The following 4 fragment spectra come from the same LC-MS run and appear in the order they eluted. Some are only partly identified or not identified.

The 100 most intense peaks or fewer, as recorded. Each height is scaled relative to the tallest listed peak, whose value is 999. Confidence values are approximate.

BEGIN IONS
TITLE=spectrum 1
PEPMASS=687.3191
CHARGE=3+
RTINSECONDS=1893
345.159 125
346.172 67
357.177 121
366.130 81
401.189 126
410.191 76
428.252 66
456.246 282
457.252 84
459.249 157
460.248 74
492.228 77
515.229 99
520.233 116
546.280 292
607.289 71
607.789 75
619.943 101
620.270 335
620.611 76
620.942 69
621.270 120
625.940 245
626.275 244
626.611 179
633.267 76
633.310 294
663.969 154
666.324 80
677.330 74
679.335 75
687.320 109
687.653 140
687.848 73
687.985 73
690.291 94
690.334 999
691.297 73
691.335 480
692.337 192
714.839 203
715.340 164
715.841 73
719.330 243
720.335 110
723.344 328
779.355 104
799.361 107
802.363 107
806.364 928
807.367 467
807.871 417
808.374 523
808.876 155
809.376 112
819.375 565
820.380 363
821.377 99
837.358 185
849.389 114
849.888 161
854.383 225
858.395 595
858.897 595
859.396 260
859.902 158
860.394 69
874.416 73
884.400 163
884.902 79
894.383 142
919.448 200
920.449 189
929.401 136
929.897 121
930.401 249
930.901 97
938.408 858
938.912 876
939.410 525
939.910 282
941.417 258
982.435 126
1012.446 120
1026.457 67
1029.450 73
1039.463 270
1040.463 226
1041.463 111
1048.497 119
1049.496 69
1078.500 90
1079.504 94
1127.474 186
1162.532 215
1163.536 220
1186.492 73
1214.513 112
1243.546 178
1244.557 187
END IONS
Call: ALC(cam)TGEK(cam)GFGYEGSSFHR
Estimated confidence: 75%
Not ruled out: none of these (25%)
Assigned peaks: 345.159 [b3], 401.189 [y7-H2O 2+], 410.191 [y7 2+], 459.249 [y3], 460.248 [y3 iso1], 520.233 [y9 2+], 546.280 [y4], 625.940 [y16 3+], 626.275 [y16 3+ iso1], 626.611 [y16 3+ iso2], 633.310 [y5], 687.320 [precursor 3+], 687.653 [precursor 3+ iso1], 687.985 [precursor 3+ iso2], 690.334 [y6], 691.335 [y6 iso1], 692.337 [y6 iso2], 714.839 [y12 2+], 715.340 [y12 2+ iso1], 715.841 [y12 2+ iso2], 779.355 [y13 2+], 799.361 [y14-NH3 2+], 819.375 [y7], 820.380 [y7 iso1], 821.377 [y7 iso2], 849.389 [y15-H2O 2+], 849.888 [y15-NH3 2+], 858.395 [y15 2+], 858.897 [y15 2+ iso1], 859.396 [y15 2+ iso2], 859.902 [y15 2+ iso3], 874.416 [b8], 929.401 [y16-H2O 2+], 929.897 [y16-H2O 2+ iso1], 930.401 [y16-H2O 2+ iso2], 930.901 [y16-H2O 2+ iso3], 938.408 [y16 2+], 938.912 [y16 2+ iso1], 939.410 [y16 2+ iso2], 939.910 [y16 2+ iso3], 982.435 [y8], 1039.463 [y9], 1040.463 [y9 iso1], 1041.463 [y9 iso2], 1078.500 [b10], 1079.504 [b10 iso1], 1243.546 [y11], 1244.557 [y11 iso1]

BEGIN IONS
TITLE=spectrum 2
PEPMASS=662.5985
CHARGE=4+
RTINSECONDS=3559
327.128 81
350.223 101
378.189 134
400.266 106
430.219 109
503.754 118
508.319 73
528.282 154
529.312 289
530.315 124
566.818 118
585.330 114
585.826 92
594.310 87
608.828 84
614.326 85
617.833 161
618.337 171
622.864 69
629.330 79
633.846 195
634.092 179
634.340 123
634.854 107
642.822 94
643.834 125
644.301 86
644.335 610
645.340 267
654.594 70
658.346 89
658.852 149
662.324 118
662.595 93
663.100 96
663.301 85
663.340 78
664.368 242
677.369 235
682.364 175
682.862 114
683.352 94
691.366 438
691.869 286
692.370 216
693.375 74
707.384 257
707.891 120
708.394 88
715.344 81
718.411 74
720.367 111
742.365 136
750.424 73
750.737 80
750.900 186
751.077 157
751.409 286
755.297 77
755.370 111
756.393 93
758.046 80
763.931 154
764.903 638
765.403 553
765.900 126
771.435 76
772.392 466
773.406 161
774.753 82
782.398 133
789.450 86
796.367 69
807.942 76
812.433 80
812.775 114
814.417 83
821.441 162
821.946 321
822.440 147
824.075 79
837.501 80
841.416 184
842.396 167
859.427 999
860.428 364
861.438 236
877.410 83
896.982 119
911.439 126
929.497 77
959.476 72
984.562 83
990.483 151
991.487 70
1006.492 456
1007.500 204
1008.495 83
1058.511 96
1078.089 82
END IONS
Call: DPNAPK(cam)RPLSTFFLFSQDERPK
Estimated confidence: 60%
Not ruled out: none of these (40%)
Assigned peaks: 327.128 [b3], 378.189 [y6-NH3 2+], 400.266 [y3], 430.219 [y7 2+], 503.754 [y8 2+], 529.312 [y4], 530.315 [y4 iso1], 608.828 [b11-H2O 2+], 617.833 [b11 2+], 618.337 [b11 2+ iso1], 644.335 [y5], 645.340 [y5 iso1], 658.346 [precursor-NH3 4+], 662.595 [precursor 4+], 682.364 [b12-H2O 2+], 682.862 [b12-H2O 2+ iso1], 691.366 [b12 2+], 691.869 [b12 2+ iso1], 692.370 [b12 2+ iso2], 750.737 [y18 3+], 751.077 [y18 3+ iso1], 751.409 [y18 3+ iso2], 755.370 [y6-NH3], 756.393 [b13-NH3 2+], 764.903 [b13 2+], 765.403 [b13 2+ iso1], 765.900 [b13 2+ iso2], 772.392 [y6], 812.433 [y20 3+], 821.441 [b14 2+], 841.416 [y7-H2O], 842.396 [y7-NH3], 859.427 [y7], 860.428 [y7 iso1], 861.438 [y7 iso2], 929.497 [b16-H2O 2+], 1006.492 [y8], 1007.500 [y8 iso1], 1008.495 [y8 iso2]

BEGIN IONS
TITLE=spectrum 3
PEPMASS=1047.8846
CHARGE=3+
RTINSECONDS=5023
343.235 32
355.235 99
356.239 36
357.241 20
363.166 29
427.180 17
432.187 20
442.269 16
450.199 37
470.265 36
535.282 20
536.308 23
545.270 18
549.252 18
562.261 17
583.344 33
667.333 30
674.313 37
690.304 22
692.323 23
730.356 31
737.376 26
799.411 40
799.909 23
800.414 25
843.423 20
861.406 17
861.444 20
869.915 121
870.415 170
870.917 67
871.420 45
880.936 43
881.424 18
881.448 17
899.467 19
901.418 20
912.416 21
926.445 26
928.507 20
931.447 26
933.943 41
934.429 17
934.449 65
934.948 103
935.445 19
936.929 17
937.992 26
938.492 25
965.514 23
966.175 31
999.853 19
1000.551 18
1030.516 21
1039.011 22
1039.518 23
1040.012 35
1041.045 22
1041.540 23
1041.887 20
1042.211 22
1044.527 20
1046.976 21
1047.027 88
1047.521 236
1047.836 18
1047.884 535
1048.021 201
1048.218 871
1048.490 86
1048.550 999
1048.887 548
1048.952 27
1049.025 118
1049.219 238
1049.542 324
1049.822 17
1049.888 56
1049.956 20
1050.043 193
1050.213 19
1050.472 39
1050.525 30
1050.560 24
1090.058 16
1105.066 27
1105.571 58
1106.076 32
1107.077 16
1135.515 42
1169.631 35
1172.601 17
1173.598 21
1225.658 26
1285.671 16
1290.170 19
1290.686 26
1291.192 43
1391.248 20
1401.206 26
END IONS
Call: no peptide assigned

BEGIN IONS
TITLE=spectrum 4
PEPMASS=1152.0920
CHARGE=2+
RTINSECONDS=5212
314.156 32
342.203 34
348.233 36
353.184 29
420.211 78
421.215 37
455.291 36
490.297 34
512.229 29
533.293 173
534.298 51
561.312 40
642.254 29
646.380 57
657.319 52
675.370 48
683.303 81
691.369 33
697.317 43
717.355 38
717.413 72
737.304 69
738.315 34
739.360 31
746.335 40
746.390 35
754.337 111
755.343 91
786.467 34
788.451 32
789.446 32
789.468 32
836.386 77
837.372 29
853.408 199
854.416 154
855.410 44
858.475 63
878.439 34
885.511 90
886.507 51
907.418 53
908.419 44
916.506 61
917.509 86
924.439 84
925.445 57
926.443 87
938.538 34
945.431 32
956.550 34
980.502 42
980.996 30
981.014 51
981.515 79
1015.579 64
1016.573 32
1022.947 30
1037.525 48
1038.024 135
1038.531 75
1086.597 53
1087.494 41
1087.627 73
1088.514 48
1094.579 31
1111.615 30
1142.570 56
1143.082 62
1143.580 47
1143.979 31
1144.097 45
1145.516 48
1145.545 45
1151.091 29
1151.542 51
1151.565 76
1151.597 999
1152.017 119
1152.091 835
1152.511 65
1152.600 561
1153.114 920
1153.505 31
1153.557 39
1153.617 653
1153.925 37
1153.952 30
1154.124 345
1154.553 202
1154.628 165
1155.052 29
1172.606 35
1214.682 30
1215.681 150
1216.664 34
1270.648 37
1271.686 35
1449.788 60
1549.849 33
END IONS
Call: unknown

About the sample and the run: Sample: Adineta vaga. The protease here was trypsin. Instrument used: timsTOF Pro.